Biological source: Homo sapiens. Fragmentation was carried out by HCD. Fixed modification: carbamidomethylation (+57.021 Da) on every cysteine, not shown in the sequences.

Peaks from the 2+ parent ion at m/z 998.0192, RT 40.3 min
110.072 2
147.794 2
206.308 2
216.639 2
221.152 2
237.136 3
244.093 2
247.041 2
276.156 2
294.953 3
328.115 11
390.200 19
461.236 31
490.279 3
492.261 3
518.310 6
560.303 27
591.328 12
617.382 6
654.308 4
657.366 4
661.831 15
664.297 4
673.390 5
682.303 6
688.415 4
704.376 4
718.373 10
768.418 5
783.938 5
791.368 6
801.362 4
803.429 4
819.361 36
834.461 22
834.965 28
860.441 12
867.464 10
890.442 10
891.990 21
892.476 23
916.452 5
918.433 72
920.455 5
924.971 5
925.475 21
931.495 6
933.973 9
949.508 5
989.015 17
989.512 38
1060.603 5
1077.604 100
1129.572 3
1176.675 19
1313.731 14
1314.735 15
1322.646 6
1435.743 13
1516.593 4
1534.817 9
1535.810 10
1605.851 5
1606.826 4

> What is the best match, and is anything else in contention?
- PDDTGPVHVPLGHIVANEK: 0.99

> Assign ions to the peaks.
ion	m/z
y10	1077.604
b9	918.433
parent-NH3++	989.512
b8	819.361
y4	461.236
y16++ 13C	834.965
y5	560.303
y16++	834.461
y17++	891.990
y3	390.200
y11	1176.675
parent-H2O++	989.015
b13++	661.831
y12 13C	1314.735
y12	1313.731
b14	1435.743
b17++	860.441
b3	328.115
a9	890.442
b14++	718.373
y8	867.464
b15 13C	1535.810
b15	1534.817
internal PLGHI	518.310
b13	1322.646
b7	682.303
internal PLGHIV	617.382
a8	791.368
b18++	924.971
y6	673.390
y18++	949.508
y15++	783.938
b16	1605.851
b18-NH3++	916.452
a7	654.308
b16++	803.429
y12++	657.366
b8-H2O	801.362
b7-H2O	664.297
internal VH	237.136
y2	276.156
internal NE	244.093
Imm-H	110.072

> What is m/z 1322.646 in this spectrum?
At m/z 1322.646: b13, corresponding to the first 13 residues (PDDTGPVHVPLGH), charge 1+.

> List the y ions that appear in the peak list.
y2, y3, y4, y5, y6, y8, y10, y11, y12, y15, y16, y17 and y18.

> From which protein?
Fanconi anemia core complex-associated protein 24 (FAAP24, Q9BTP7), residues 6 to 24.